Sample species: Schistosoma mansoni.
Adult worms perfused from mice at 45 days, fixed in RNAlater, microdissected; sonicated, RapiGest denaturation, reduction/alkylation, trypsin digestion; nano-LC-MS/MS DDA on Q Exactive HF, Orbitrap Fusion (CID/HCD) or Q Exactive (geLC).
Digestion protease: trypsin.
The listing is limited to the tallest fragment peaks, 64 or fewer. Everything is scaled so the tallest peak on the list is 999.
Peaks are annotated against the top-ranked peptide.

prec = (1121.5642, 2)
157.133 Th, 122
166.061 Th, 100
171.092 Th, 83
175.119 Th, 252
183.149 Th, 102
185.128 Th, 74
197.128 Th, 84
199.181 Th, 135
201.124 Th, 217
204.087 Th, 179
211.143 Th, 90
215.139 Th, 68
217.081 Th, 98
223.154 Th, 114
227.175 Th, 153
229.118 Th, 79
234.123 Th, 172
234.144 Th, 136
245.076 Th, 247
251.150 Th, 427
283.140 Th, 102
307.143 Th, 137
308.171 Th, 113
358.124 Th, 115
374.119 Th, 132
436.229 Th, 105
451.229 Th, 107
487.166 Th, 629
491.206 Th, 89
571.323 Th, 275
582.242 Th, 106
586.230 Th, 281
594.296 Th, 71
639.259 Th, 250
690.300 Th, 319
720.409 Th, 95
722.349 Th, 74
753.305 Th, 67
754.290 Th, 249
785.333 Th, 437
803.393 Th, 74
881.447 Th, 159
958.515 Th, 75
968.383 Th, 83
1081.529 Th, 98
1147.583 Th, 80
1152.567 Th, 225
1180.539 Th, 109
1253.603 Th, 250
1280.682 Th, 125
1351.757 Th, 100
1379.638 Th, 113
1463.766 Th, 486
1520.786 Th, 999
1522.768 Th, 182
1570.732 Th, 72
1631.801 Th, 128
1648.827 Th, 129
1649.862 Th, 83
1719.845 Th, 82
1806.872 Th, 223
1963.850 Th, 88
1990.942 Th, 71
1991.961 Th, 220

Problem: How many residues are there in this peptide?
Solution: 21 residues in total.

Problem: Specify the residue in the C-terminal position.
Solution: R = arginine.

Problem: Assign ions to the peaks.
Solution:
1520.786: y14
1463.766: y13
251.150: b2
175.119: y1
1253.603: y11
1152.567: y10
1806.872: y17
1991.961: y19
881.447: y7
1648.827: y15
1631.801: y15-17
223.154: a2
308.171: b3
436.229: b4
283.140: int(QGP)
1081.529: y9
1719.845: y16
722.349: b7
803.393: b16-18^2
594.296: b6

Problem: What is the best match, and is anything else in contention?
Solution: LHGQSAQGPLTAAEVYAMLER
Probability: 99%